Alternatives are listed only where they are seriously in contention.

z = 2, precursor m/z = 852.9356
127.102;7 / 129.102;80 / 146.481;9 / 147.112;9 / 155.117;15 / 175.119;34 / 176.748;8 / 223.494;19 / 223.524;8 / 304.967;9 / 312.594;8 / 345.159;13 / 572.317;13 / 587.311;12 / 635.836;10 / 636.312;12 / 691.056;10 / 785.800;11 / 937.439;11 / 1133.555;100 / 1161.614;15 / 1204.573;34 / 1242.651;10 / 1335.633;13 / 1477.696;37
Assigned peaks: 175.119 (y1), 345.159 (internal AAMA), 572.317 (b6), 636.312 (y5), 937.439 (y8), 1133.555 (y10), 1204.573 (y11), 1335.633 (y12), 1477.696 (y14)
Candidate: KVAAMAPVTAEGFQER
Probability: 0.90
Runners-up: none found
PTMs: none; Matched intensity: 53%; Cleavages seen: 7 of 15; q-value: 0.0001; Residues the ladder does not order: K1-V2, P7-V8, T9-E11, G12-E15

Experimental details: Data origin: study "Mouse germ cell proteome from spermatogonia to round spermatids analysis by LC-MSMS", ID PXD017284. Sample from Mus musculus. Experimental condition: material: male germ cells; fraction: fraction 2. Digestion of the proteins employed trypsin. Fragmentation by HCD; spectra measured on Q Exactive HF.